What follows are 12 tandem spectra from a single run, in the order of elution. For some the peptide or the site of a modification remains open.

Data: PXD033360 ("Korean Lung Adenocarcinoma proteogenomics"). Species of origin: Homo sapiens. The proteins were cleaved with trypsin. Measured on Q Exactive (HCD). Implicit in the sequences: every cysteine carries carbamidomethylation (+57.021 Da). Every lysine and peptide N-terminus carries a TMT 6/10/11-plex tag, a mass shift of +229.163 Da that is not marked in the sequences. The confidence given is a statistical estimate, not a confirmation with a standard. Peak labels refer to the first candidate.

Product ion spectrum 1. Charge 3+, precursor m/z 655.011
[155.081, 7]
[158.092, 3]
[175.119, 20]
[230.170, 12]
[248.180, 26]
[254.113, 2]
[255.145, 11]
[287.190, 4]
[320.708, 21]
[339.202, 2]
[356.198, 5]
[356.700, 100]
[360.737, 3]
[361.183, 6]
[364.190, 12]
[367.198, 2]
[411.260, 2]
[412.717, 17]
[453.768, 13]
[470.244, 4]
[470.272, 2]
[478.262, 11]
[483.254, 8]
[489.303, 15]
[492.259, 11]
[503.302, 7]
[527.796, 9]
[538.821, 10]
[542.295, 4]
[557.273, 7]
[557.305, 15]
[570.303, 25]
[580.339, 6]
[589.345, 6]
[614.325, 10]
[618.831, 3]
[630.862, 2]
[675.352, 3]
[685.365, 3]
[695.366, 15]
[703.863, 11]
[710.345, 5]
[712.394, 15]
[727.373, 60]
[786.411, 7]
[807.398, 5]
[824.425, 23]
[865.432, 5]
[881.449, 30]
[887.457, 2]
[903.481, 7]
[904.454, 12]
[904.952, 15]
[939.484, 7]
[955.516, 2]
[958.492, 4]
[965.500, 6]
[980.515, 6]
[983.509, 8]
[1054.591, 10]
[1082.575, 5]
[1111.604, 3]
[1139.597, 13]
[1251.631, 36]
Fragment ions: {"y1": 175.119, "y3": 361.183, "y5": 557.305, "y6": 614.325, "y7": 727.373, "y7++": 364.190, "y8": 824.425, "y8++": 412.717, "y9": 881.449, "y10": 980.515, "y13": 1251.631, "b1": 287.190, "b5": 712.394, "b5++": 356.700, "b8": 983.509, "b8++": 492.259, "b9": 1082.575, "b10": 1139.597, "b10++": 570.303, "b11++": 618.831, "b12++": 675.352, "b13++": 703.863, "y1-NH3": 158.092, "y7-NH3": 710.345, "y8-NH3": 807.398, "b4-NH3": 580.339, "b5-NH3": 695.366, "b7-NH3": 865.432, "b8-H2O": 965.500, "b8-H2O++": 483.254, "a8": 955.516, "a10": 1111.604, "int(GP)": 155.081, "int(VGPP(+15.99))": 367.198, "tag ion": 230.170}
Possible identities: {"GPRGDP(+15.99)GTVGPP(+15.99)GPVGER": 0.70, "another sequence or form": 0.30}

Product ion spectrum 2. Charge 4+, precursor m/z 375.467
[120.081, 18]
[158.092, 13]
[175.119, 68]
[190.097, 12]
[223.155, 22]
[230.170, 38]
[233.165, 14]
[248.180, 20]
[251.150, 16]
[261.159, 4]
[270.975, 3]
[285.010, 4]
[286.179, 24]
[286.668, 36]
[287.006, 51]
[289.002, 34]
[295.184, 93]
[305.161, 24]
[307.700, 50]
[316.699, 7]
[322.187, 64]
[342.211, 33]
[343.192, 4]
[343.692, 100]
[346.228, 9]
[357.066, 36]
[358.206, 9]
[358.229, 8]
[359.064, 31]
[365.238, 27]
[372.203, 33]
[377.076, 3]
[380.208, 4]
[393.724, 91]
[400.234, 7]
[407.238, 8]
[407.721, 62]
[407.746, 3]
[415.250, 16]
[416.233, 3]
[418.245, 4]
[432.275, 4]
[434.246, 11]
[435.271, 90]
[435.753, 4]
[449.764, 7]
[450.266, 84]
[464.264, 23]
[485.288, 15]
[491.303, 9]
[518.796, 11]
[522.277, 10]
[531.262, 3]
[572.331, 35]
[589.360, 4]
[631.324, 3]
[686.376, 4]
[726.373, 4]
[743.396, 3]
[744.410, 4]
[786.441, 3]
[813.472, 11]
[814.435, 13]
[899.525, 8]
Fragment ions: {"y1": 175.119, "y2": 322.187, "y3": 435.271, "y4": 572.331, "y4++": 286.668, "y7": 813.472, "y7++": 407.238, "b1": 358.229, "b2": 415.250, "b3++": 286.179, "b4": 686.376, "b4++": 343.692, "b5": 743.396, "b5++": 372.203, "b6": 814.435, "b6++": 407.721, "b7++": 464.264, "y1-NH3": 158.092, "y2-NH3": 305.161, "y3-NH3": 418.245, "b5-NH3": 726.373, "a6": 786.441, "int(IH-CO)": 223.155, "int(IF-CO)": 233.165, "int(IH)": 251.150, "int(IF)": 261.159, "F immonium": 120.081, "tag ion": 230.170}
Possible identities: {"QGRN(+0.98)GAIHIFR": 0.90}
Chemical formula: C63[13C]4H108N21[15N]O17

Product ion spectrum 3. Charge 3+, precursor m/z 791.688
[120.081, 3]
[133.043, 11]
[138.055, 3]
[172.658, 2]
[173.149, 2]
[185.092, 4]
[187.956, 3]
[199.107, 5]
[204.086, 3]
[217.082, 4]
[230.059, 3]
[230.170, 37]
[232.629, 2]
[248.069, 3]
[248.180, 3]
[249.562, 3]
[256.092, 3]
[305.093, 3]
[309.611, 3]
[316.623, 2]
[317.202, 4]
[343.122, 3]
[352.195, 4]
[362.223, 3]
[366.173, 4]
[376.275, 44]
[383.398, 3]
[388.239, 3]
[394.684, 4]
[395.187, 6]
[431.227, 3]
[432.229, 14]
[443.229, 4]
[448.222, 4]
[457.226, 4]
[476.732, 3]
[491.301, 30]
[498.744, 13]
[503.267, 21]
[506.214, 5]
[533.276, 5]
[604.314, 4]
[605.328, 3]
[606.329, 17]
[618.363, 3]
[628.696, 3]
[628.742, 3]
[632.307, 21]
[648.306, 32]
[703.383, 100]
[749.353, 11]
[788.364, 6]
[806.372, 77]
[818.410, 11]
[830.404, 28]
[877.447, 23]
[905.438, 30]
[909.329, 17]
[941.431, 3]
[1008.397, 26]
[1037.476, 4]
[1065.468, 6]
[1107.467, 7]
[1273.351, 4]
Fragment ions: {"y1": 376.275, "y2": 491.301, "y3": 606.329, "y4": 703.383, "y4++": 352.195, "y5": 818.410, "b1": 317.202, "b2": 432.229, "b3": 533.276, "b4": 648.306, "b5": 749.353, "b6": 806.372, "b7": 905.438, "b8": 1065.468, "b6-H2O": 788.364, "a7": 877.447, "a8": 1037.476, "int(DT)": 217.082, "int(CS-H2O)": 230.059, "int(CS)": 248.069, "int(CSG)": 305.093, "C(cam) immonium": 133.043, "tag ion": 230.170}
Possible identities: {"SDTDTGVCSGTDEDPDDK with an M+1 precursor": 0.99}
Chemical formula: C88[13C]8H152N22[15N]2O43S

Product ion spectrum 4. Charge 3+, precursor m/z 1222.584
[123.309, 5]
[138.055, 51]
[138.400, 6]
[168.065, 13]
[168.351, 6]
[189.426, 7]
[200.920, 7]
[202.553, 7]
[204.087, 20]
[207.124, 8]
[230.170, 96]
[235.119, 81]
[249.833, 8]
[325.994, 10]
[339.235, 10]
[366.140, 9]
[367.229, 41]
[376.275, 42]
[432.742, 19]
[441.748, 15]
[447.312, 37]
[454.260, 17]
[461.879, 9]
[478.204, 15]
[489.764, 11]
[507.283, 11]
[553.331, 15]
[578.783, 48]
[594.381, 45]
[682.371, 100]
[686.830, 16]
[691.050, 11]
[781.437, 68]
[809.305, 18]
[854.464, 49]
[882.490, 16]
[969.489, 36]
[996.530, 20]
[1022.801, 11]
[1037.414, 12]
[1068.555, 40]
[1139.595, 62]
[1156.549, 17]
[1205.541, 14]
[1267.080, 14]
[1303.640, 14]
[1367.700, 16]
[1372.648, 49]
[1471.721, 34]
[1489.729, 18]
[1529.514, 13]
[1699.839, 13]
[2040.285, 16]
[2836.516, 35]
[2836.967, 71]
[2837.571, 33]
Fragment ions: {"y1": 376.275, "y2": 447.312, "y3": 594.381, "y5": 854.464, "y6": 969.489, "y7": 1068.555, "y8": 1139.595, "y10": 1367.700, "b1": 367.229, "b2": 454.260, "b3": 553.331, "b4": 682.371, "b5": 781.437, "b6": 882.490, "b6++": 441.748, "b7": 996.530, "b8++": 578.783, "b9": 1303.640, "b11": 1489.729, "b6-H2O++": 432.742, "b7-H2O++": 489.764, "b10-H2O": 1372.648, "b10-H2O++": 686.830, "b11-H2O": 1471.721, "a1": 339.235, "int(PH-CO)": 207.124, "int(PH)": 235.119, "int(PHNE)": 478.204, "tag ion": 230.170}
Possible identities: {"HSVEVTNCFSVPHNESEDEVAVDMEFAK with an M+1 precursor": 0.95}
Chemical formula: C152[13C]8H244N38[15N]2O54S2

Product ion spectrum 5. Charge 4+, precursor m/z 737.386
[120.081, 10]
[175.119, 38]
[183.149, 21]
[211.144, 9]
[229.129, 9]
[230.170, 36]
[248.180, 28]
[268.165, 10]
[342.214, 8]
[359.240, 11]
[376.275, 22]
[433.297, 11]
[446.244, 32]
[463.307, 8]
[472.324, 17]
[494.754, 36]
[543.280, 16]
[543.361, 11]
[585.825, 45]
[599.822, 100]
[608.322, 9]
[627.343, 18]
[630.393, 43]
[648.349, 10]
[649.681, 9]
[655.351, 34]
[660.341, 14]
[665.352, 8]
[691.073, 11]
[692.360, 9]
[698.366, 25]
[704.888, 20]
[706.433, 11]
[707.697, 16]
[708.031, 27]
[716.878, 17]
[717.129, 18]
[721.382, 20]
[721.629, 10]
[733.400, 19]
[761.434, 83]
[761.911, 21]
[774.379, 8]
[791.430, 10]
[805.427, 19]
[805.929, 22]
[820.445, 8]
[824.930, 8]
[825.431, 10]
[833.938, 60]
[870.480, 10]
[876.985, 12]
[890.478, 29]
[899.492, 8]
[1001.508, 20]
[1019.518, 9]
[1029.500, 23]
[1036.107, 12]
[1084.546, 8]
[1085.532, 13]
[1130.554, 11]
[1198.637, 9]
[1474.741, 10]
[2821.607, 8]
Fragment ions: {"y1": 175.119, "y3": 359.240, "y4": 472.324, "y5": 543.361, "y6": 630.393, "y7": 761.434, "y8": 890.478, "y9": 1019.518, "b2": 446.244, "b8++": 494.754, "b9++": 543.280, "b10": 1198.637, "b10++": 599.822, "b11++": 648.349, "b12++": 704.888, "b13++": 733.400, "b14++": 761.911, "b15++": 805.427, "b16++": 833.938, "y2-NH3": 229.129, "y3-NH3": 342.214, "y9-H2O": 1001.508, "b16-H2O++": 824.930, "b16-NH3++": 825.431, "int(PL-CO)": 183.149, "int(PL)": 211.144, "int(GPL)": 268.165, "tag ion": 230.170, "b15++ iso1": 805.929}
Possible identities: {"TDTGRGNGPLPLGGSGLM(+15.99)EEMSALLAR with an M+1 precursor": 0.90}
Chemical formula: C120[13C]4H210N35[15N]O42S2

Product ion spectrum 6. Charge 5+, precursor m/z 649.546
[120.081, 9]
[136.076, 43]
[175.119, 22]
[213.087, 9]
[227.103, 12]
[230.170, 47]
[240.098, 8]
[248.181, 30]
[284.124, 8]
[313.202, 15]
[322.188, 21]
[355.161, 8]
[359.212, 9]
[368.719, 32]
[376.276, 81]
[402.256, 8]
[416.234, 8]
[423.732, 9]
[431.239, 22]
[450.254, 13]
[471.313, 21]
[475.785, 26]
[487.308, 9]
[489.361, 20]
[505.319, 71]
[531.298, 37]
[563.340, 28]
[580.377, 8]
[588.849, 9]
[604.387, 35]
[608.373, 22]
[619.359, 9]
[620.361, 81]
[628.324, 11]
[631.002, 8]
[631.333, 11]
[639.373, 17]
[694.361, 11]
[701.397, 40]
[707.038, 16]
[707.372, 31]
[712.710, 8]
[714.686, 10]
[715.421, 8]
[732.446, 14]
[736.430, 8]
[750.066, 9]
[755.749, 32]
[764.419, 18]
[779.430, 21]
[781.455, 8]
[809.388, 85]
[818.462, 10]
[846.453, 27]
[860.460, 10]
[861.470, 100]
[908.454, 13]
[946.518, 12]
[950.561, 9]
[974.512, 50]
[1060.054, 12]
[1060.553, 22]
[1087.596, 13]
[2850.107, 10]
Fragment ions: {"y1": 376.276, "y2": 505.319, "y3": 604.387, "y4": 732.446, "b2": 471.313, "b3": 608.373, "b4": 736.430, "b4++": 368.719, "y2-H2O": 487.308, "y4-NH3": 715.421, "a3": 580.377, "tag ion": 230.170}
Possible identities: {"LQHQLM(+15.99)STEDALRDALDQAQQVEK with an M+2 precursor": 0.90}
Chemical formula: C131[13C]8H231N37[15N]2O47S

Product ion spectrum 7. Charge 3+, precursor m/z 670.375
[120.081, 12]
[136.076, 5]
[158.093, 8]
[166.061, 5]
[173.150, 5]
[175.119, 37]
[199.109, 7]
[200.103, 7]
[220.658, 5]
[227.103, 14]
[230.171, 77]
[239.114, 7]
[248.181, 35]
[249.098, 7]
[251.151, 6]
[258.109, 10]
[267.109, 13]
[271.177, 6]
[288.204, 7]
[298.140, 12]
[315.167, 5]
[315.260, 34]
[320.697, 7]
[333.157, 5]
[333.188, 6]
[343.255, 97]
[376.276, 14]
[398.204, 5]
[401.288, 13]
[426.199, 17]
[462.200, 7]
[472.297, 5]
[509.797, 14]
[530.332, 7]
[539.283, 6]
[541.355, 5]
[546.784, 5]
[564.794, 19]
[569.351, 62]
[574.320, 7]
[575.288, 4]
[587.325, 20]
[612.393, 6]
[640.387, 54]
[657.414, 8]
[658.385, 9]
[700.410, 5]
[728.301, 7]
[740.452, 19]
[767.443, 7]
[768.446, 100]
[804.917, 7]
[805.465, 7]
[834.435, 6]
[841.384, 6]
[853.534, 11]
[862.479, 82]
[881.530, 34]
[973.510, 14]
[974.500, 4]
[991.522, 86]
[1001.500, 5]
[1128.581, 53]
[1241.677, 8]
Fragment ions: {"y1": 175.119, "y2": 288.204, "y3": 401.288, "y4": 530.332, "y5": 658.385, "y6": 805.465, "y7": 862.479, "y8": 991.522, "y9": 1128.581, "y9++": 564.794, "b1": 343.255, "b3": 569.351, "b4": 640.387, "b5": 768.446, "b6": 881.530, "b7++": 509.797, "b8++": 574.320, "b12++": 804.917, "y1-NH3": 158.093, "y2-NH3": 271.177, "y5-H2O++": 320.697, "y8-H2O": 973.510, "y8-NH3": 974.500, "a1": 315.260, "a3": 541.355, "a4": 612.393, "a5": 740.452, "a6": 853.534, "int(PE-CO)": 199.109, "int(AQ)": 200.103, "int(PE)": 227.103, "int(HE-CO)": 239.114, "int(HE-H2O)": 249.098, "int(IH)": 251.151, "int(QE)": 258.109, "int(HE)": 267.109, "int(PEA)": 298.140, "int(GFQ)": 333.157, "int(PEAQ)": 426.199, "int(EGFQ)": 462.200, "int(PEAQI)": 539.283, "F immonium": 120.081, "tag ion": 230.171}
Possible identities: {"IPEAQIHEGFQELLR": 0.99}
Chemical formula: C88[13C]4H146N23[15N]O26

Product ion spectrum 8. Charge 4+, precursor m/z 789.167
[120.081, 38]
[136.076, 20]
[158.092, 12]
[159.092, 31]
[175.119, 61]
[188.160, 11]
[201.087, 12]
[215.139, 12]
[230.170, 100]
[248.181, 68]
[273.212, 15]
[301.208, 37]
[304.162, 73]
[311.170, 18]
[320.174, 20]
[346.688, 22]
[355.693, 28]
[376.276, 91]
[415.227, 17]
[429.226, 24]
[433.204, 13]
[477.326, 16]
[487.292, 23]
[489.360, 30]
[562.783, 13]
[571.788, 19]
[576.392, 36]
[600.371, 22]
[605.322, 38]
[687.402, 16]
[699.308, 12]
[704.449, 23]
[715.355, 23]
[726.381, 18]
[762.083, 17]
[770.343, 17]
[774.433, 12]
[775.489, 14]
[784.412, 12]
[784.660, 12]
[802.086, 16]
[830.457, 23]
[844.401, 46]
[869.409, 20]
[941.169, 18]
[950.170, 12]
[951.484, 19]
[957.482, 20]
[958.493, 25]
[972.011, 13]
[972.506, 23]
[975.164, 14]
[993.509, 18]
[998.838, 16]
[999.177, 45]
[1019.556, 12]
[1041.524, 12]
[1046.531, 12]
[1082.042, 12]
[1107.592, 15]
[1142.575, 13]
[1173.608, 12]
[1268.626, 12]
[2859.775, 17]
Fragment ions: {"y1": 376.276, "y2": 489.360, "y14++": 830.457, "y25+++": 951.484, "b1": 301.208, "b4++": 320.174, "b5++": 355.693, "b6++": 429.226, "b4-H2O++": 311.170, "b5-H2O++": 346.688, "a1": 273.212, "parent-H2O++++": 784.412, "parent-NH3++++": 784.660, "F immonium": 120.081, "tag ion": 230.170}
Possible identities: {"ANHSAFLFGFGDGGGGPTQTMLDRLK with an M+1 precursor": 0.80, "another sequence or form": 0.20}

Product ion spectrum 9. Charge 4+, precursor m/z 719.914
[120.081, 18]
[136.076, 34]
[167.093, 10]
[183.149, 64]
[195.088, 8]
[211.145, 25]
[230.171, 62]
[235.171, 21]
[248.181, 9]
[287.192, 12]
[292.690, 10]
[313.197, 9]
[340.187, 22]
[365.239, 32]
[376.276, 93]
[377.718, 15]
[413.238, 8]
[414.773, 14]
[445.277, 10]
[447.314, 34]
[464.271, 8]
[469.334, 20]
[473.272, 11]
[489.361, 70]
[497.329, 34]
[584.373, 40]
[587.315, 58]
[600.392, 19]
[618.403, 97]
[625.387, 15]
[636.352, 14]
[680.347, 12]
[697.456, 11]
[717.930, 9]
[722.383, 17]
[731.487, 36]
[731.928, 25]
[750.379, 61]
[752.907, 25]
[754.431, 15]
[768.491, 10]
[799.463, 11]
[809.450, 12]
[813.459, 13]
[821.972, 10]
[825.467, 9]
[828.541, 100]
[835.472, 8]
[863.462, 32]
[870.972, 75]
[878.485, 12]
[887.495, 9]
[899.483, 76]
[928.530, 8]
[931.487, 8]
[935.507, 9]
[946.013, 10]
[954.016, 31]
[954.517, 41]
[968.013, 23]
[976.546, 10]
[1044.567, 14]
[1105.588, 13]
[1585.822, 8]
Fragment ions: {"y1": 376.276, "y2": 489.361, "y3": 618.403, "y4": 731.487, "y5": 828.541, "y5++": 414.773, "b1": 287.192, "b2": 473.272, "b3": 587.315, "b4": 750.379, "b5": 863.462, "b6": 976.546, "b7": 1105.588, "b8++": 731.928, "b9++": 813.459, "b10++": 870.972, "b11++": 899.483, "b12++": 968.013, "y3-H2O": 600.392, "a2": 445.277, "a4": 722.383, "a5": 835.472, "int(GH-CO)": 167.093, "int(LP-CO)": 183.149, "int(GH)": 195.088, "int(LP)": 211.145, "int(PIE)": 340.187, "int(KYD)": 636.352, "Y immonium": 136.076, "tag ion": 230.171}
Possible identities: {"GWNYILEKYDGHLPIEIK with an M+1 precursor": 0.99}
Chemical formula: C128[13C]12H214N27[15N]3O34

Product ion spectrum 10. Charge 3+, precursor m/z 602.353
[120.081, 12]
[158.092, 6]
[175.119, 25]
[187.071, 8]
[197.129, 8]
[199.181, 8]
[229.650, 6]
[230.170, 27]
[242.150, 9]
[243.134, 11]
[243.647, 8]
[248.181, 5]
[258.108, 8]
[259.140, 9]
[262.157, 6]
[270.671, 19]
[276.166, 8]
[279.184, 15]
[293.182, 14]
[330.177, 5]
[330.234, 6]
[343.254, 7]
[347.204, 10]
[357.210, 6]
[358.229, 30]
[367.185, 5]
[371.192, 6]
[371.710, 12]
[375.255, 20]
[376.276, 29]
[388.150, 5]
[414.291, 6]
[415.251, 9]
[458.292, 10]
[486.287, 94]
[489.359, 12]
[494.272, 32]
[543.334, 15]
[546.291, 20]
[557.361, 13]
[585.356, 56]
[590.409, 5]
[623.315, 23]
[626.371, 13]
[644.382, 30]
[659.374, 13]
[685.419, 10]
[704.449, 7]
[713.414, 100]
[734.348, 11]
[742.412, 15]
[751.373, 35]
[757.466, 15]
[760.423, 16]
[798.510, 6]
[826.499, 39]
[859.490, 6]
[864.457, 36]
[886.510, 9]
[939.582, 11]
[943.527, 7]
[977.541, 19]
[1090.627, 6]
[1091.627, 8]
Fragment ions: {"y1": 175.119, "y2": 276.166, "y3": 347.204, "y4": 494.272, "y5": 623.315, "y6": 751.373, "y7": 864.457, "y8": 977.541, "y9": 1090.627, "y11++": 659.374, "b1": 358.229, "b2": 486.287, "b3": 585.356, "b4": 713.414, "b5": 826.499, "b6": 939.582, "y1-NH3": 158.092, "y2-NH3": 259.140, "y3-NH3": 330.177, "y6-NH3": 734.348, "y6-H2O++": 367.185, "a1": 330.234, "a2": 458.292, "a3": 557.361, "a4": 685.419, "int(QI)": 242.150, "int(QE)": 258.108, "int(LQE)": 371.192, "F immonium": 120.081, "tag ion": 230.170, "y9 iso1": 1091.627}
Possible identities: {"QQVQILLQEFATR with an M+2 precursor": 0.99}
Chemical formula: C78[13C]4H136N21[15N]O23

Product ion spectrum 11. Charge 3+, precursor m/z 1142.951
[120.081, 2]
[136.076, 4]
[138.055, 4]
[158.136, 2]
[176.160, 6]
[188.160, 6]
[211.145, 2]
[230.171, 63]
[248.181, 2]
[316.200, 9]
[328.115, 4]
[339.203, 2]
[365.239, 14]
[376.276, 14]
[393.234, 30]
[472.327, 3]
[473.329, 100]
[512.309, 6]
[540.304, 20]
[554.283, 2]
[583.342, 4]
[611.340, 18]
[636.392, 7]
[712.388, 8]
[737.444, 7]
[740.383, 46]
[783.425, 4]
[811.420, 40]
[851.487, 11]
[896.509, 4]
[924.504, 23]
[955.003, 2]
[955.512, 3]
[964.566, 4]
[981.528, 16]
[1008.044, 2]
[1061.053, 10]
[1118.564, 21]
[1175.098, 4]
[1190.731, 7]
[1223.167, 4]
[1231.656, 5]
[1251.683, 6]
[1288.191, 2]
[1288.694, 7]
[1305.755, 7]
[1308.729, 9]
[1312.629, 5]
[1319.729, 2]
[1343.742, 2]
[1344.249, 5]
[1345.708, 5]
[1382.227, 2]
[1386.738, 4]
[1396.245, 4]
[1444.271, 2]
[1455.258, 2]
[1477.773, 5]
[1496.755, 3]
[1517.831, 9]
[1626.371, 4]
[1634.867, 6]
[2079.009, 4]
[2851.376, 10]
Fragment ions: {"y1": 376.276, "y2": 473.329, "y3": 636.392, "y4": 737.444, "y5": 851.487, "y6": 964.566, "y8": 1190.731, "y9": 1305.755, "y11": 1517.831, "y19++": 1223.167, "y20++": 1251.683, "y22++": 1343.742, "b1": 393.234, "b2": 540.304, "b3": 611.340, "b4": 740.383, "b5": 811.420, "b6": 924.504, "b7": 981.528, "b10": 1319.729, "b15++": 955.003, "b17++": 1061.053, "b18++": 1118.564, "b19++": 1175.098, "b20++": 1231.656, "b21++": 1288.191, "b23-H2O++": 1386.738, "a1": 365.239, "a2": 512.309, "a3": 583.342, "a4": 712.388, "a5": 783.425, "a6": 896.509, "int(PL)": 211.145, "int(PDD)": 328.115, "int(PLQ)": 339.203, "int(PDDLL)": 554.283, "F immonium": 120.081, "Y immonium": 136.076, "tag ion": 230.171, "b15++ iso1": 955.512, "b21++ iso1": 1288.694, "y22++ iso1": 1344.249}
Possible identities: {"YFAEALGPLQSFQARPDDLLINTYPK with an M+1 precursor": 0.90}
Chemical formula: C154[13C]8H247N35[15N]2O44

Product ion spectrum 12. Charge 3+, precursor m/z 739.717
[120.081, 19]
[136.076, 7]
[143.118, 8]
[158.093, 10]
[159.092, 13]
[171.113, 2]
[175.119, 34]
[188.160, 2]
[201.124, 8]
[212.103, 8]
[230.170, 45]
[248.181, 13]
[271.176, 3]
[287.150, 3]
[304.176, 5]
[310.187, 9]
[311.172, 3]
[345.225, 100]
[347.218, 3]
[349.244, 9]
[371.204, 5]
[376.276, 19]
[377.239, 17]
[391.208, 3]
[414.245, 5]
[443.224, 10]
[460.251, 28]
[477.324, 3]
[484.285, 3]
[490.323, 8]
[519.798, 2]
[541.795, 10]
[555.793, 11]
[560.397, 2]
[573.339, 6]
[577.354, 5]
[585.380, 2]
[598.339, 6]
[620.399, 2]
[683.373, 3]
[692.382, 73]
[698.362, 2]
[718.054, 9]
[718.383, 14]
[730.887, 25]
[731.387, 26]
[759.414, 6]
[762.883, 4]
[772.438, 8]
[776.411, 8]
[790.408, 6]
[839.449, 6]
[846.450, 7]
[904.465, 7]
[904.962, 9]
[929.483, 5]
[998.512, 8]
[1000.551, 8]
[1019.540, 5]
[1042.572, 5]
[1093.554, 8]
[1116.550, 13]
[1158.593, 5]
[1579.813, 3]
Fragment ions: {"y1": 175.119, "y3": 345.225, "y4": 460.251, "y5": 573.339, "y6": 759.414, "y7": 846.450, "y12++": 762.883, "b1": 377.239, "b2": 490.323, "b3": 577.354, "b4": 692.382, "b5": 839.449, "b7++": 555.793, "y1-NH3": 158.093, "y2-NH3": 271.176, "y4-NH3": 443.224, "y8-CH4SO": 929.483, "y9-CH4SO": 1042.572, "y12-CH4SO++": 730.887, "b7-NH3": 1093.554, "b11-CH4SO": 1579.813, "a1": 349.244, "parent-CH4SO+++": 718.054, "int(GI-CO)": 143.118, "int(GI)": 171.113, "int(LS)": 201.124, "int(FR)": 304.176, "F immonium": 120.081, "W immonium": 159.092, "tag ion": 230.170, "parent-CH4SO+++ iso1": 718.383, "y12-CH4SO++ iso1": 731.387}
Possible identities: {"FLSDFRDLM(+15.99)SWIN(+0.98)GIR with an M+1 precursor": 0.90}
Chemical formula: C98[13C]4H155N24[15N]O28S